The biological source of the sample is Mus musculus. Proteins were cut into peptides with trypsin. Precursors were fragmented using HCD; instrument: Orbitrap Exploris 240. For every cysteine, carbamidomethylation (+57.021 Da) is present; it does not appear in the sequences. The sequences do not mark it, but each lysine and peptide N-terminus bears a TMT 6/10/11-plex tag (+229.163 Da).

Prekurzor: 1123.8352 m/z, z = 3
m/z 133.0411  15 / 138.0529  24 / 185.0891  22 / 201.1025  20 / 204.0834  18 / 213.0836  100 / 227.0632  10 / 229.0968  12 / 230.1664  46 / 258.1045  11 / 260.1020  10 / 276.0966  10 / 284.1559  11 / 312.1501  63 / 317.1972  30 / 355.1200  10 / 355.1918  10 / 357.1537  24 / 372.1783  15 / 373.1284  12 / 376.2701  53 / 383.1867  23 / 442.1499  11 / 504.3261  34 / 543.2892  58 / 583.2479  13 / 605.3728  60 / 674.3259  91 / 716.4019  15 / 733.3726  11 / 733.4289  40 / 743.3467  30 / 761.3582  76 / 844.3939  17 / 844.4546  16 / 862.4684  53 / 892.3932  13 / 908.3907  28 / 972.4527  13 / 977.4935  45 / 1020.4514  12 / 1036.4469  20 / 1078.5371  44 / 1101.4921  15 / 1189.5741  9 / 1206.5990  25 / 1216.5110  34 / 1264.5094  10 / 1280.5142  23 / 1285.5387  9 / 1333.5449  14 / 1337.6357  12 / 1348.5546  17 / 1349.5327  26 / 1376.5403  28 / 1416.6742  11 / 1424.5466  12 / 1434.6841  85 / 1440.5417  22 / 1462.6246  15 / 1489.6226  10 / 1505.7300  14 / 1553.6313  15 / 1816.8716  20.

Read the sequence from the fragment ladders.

Precursor m/z 1123.8352, charge 3+, neutral mass 3368.484 Da.

Series: y; read from: C-terminus; start: water plus a proton (19.018):
y1 376.2701: +357.2523 = K(+229.16)
y2 504.3261: +128.0560 = Q
y3 605.3728: +101.0467 = T
y4 733.4289: +128.0561 = Q
y5 862.4684: +129.0395 = E
y6 977.4935: +115.0251 = D
y7 1078.5371: +101.0436 = T
y8 1206.5990: +128.0619 = Q
y9 1337.6357: +131.0367 = M
y10 1434.6841: +97.0484 = P
y11 1505.7300: +71.0459 = A
y(n) 1816.8716: +311.1416 = a stretch of undetermined residues
Beyond the last y ion, up to the whole peptide (MH+): 1552.62 = a stretch of undetermined residues

b series, N-terminal end first, starting from the mass of a proton (1.007):
b1 317.1972: +316.1899 = S with the terminal +229.16
b3 543.2892: +226.0920 = maybe E + P; order not shown
b4 674.3259: +131.0367 = M
b5 761.3582: +87.0323 = S
b6 908.3907: +147.0325 = M(+15.99)
b7 1036.4469: +128.0562 = Q
b9 1280.5142: +244.0673 = maybe D + E; order not shown
b10 1440.5417: +160.0275 = C(+57.02)
b11 1553.6313: +113.0896 = L/I

Sequence with mass gaps: S{226.0920}MSM[Oxidation]Q{244.0673}CL{311.1416}APMQTDEQTQK. Each L may be isoleucine.

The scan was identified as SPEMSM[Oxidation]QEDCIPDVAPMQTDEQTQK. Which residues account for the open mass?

226.0920: PE, 226.095 by calculation
244.0673: ED, 244.070 by calculation
311.1416: PDV, 311.148 by calculation
Its calculated mass is 3368.529 Da, and the precursor gives 3368.484.

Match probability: 99%
Identified fragments:
Imm-C(cam): 133.04
internal PD-CO: 185.09
internal PM-CO: 201.10
internal PD: 213.08
internal PM: 229.10
tag ion: 230.17
internal QE: 258.10
internal MQ: 260.10
internal M[Oxidation]Q: 276.10
internal PDV: 312.15
b1: 317.20
internal QED-H2O: 355.12
internal PMQ: 357.15
internal QED: 373.13
y1: 376.27
internal PDVA: 383.19
y2: 504.33
b3: 543.29
y3: 605.37
b4: 674.33
y4-NH3: 716.40
y4: 733.43
b5-H2O: 743.35
b5: 761.36
b6-CH4SO: 844.39
y5-H2O: 844.45
y5: 862.47
b6: 908.39
b7-CH4SO: 972.45
y6: 977.49
b7: 1036.45
y7: 1078.54
b8-CH4SO: 1101.49
y8-NH3: 1189.57
y8: 1206.60
b9-CH4SO: 1216.51
b9: 1280.51
y9: 1337.64
b10-CH4SO: 1376.54
y10-H2O: 1416.67
y10: 1434.68
b10: 1440.54
b11-CH4SO: 1489.62
y11: 1505.73
b11: 1553.63
y14: 1816.87